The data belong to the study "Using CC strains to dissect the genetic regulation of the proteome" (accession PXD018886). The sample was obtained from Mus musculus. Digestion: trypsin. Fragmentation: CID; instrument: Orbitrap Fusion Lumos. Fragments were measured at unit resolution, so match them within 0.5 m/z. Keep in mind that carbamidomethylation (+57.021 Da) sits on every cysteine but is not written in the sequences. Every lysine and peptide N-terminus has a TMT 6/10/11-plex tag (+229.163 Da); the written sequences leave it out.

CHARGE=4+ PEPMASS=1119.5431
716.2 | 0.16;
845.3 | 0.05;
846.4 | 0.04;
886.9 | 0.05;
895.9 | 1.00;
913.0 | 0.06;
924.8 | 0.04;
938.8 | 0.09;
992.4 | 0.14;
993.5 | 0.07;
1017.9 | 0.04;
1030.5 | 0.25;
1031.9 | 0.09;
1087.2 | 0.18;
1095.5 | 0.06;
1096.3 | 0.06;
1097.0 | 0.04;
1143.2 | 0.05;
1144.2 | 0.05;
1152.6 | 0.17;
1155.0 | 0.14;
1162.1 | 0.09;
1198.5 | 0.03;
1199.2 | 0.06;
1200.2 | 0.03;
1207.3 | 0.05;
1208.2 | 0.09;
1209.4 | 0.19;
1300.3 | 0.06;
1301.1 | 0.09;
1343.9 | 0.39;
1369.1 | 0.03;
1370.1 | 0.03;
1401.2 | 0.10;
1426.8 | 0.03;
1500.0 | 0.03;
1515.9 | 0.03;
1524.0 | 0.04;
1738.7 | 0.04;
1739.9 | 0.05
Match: SNTGGQAFPQCVFDHWQILPGDPFDNSSRPSQVVAETR via the M+1 peak - 0.55; SNTGGQAFPQCVFDHWQILPGDPFDN[+0.9840]SSRPSQVVAETR - 0.15; SNTGGQAFPQCVFDHWQILPGDPFDNSSRPSQ[+0.9840]VVAETR - 0.05
Measured neutral mass: 4474.143 Da (M+1 peak)
Identified fragments, assuming the first:
895.9  y16²⁺
1030.5  y19²⁺
716.2  y13²⁺
992.4  b8
1301.1  b33³⁺
1031.9  b16²⁺
938.8  b15²⁺
993.5  b8 13C
1095.5  b17²⁺
1300.3  y23²⁺
913.0  y24³⁺
1207.3  y22²⁺
845.3  b7
1739.9  b14 13C
1143.2  y21²⁺
1738.7  b14
1500.0  y26²⁺